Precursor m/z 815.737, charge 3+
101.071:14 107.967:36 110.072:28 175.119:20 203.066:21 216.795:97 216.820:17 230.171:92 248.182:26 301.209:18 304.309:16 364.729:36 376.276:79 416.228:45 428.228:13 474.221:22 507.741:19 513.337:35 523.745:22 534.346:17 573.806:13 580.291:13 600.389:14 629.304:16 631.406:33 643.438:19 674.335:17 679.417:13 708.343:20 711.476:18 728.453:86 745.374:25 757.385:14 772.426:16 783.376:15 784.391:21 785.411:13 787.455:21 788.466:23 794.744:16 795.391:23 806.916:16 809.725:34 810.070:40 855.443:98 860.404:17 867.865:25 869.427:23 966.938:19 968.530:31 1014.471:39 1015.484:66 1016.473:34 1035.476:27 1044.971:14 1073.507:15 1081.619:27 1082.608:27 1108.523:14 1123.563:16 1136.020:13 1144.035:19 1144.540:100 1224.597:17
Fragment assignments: y1 +K(tmt) (376.276) | y2 +H (513.337) | y4 +VV (711.476) | y7 +TC(cam)E(na) (1123.563) | y10^2 +NLY (757.385) | y12^2 +SH (869.427) | y14^2 +YE (1015.484) | b1 +(tmt)-A (301.209) | b2 +D (416.228) | b4 +YE (708.343) | b7^2 +SHN (523.745) | b8^2 +L (580.291) | b12^2 (867.865) | b14^2 +VV (966.938) | b15^2 +H (1035.476) | p-H2O^3 (809.725) | p-NH3^3 (810.070) | imm. H (110.072) | tag ion (230.171)
Sequence: (tmt)-ADYESHNLYTC(cam)EVVHK(tmt) and a sodium ion in place of a proton (+21.982 Da), position not fixed by the fragments 90%

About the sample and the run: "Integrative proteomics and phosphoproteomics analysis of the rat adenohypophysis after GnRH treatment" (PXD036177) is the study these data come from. Sample: Rattus norvegicus. Sample details: material: adenohypophysis; multiplexed conditions: negative control and GnRH (gonadorelin) treated. Digestion: trypsin. Precursors were fragmented using HCD; instrument: Q Exactive HF.